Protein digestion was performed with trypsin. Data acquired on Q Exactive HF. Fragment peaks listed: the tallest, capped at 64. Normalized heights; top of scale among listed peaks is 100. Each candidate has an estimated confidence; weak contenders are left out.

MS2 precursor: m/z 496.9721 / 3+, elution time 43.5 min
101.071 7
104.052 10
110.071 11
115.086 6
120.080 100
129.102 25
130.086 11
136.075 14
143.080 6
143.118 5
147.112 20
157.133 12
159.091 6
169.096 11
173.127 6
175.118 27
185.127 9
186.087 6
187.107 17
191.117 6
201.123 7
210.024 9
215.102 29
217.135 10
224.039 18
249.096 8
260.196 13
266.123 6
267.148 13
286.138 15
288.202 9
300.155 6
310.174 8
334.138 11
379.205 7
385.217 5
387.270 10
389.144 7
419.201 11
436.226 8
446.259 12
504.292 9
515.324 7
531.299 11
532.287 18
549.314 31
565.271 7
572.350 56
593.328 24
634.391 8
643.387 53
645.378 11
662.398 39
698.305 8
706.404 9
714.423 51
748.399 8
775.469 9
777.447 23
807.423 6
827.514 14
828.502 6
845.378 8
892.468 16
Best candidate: QHLGIILAAGQVLR (very high)
Calculated monoisotopic mass: 1487.8936 Da
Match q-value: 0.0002
Neutral mass: 1487.894 Da
Stretches of unproven order: Q1-H2
Fragment ions: 101.071 is a1 | 110.071 is Imm-H | 115.086 is int(AA-CO) | 143.080 is int(AA) | 157.133 is int(LA-CO) | 175.118 is y1 | 185.127 is int(LA) | 186.087 is int(GQ) | 249.096 is b2-NH3 | 266.123 is b2 | 288.202 is y2 | 379.205 is b3 | 387.270 is y3 | 419.201 is b4-NH3 | 436.226 is b4 | 515.324 is y4 | 531.299 is b5-H2O | 532.287 is b5-NH3 | 549.314 is b5 | 572.350 is y5 | 643.387 is y6 | 645.378 is b6-NH3 | 662.398 is b6 | 714.423 is y7 | 775.469 is b7 | 827.514 is y8 | 828.502 is b8-H2O